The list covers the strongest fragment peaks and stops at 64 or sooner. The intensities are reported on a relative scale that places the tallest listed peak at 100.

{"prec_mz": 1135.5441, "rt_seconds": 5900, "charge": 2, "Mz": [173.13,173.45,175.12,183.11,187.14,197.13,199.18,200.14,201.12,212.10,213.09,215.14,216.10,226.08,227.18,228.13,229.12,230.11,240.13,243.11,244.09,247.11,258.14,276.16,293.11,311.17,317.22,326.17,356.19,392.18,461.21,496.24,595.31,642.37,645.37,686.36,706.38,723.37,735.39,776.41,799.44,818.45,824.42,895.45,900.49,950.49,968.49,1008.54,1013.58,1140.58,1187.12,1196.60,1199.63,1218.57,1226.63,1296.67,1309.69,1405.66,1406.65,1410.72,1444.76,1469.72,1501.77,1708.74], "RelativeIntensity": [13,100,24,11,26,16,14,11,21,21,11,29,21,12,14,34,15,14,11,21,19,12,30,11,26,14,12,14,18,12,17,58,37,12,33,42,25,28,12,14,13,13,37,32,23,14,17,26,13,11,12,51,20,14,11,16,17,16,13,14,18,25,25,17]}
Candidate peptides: {"INQTEC[+57.0215]NTLGMLATQVGYEK": "firm, 99%"}
Calculated monoisotopic mass: 2269.0719 Da | Protein: cysteine-S-conjugate beta-lyase (hly, D5RAN2) | Position in protein: 270-289 | Organism: Fusobacterium nucleatum | Measured neutral mass: 2269.074 Da | Stretches of unproven order: I1-N2, T4-N7, G10-M11, G17-Y18, E19-K20
Fragment annotation:
- 200.14: a2
- 228.13: b2
- 258.14: y2-H2O
- 276.16: y2
- 356.19: b3
- 496.24: y4
- 595.31: y5
- 723.37: y6
- 824.42: y7
- 895.45: y8
- 1008.54: y9
- 1196.60: y11
- 1309.69: y12
- 1410.72: y13

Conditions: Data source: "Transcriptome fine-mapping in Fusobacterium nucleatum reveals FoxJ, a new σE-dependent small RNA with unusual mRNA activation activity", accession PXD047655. The biological source of the sample is Fusobacterium nucleatum subsp. nucleatum ATCC 23726. The sample: strain: ATCC 23726; material: cells; genome: NZ_CP028109.1. The proteins had been digested by trypsin. Data were collected with HCD fragmentation on Orbitrap Fusion.